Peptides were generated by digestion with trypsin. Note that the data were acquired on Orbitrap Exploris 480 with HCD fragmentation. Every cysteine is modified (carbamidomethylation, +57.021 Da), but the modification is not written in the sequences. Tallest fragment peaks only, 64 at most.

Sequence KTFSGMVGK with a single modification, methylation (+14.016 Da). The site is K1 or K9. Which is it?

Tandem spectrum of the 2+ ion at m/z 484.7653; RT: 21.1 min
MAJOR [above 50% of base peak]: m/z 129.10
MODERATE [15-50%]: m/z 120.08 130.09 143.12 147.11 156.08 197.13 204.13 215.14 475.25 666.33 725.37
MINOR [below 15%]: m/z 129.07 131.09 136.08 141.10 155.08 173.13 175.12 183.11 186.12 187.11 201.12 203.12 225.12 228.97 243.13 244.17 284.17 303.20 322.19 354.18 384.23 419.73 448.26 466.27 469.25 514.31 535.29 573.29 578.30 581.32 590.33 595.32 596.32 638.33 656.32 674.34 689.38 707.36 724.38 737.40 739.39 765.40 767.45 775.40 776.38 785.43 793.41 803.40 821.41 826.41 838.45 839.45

Modification site K1, peptide K(me)TFSGMVGK. The observation of y1 at 147.11, y2 at 204.13 and y7 at 725.37 is consistent with K1 and inconsistent with K9.

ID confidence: probable, 90%
Fragment assignments: 120.08 = immonium F; 129.10 = y1-H2O; 130.09 = y1-NH3; 131.09 = y1-NH3 isotope; 147.11 = y1; 186.12 = y2-H2O; 187.11 = y2-NH3; 204.13 = y2; 244.17 = b2; 303.20 = y3; 354.18 = y7-H2O 2+; 535.29 = b5; 578.30 = y6; 638.33 = a6; 666.33 = b6; 707.36 = y7-H2O; 725.37 = y7; 737.40 = a7; 765.40 = b7; 826.41 = y8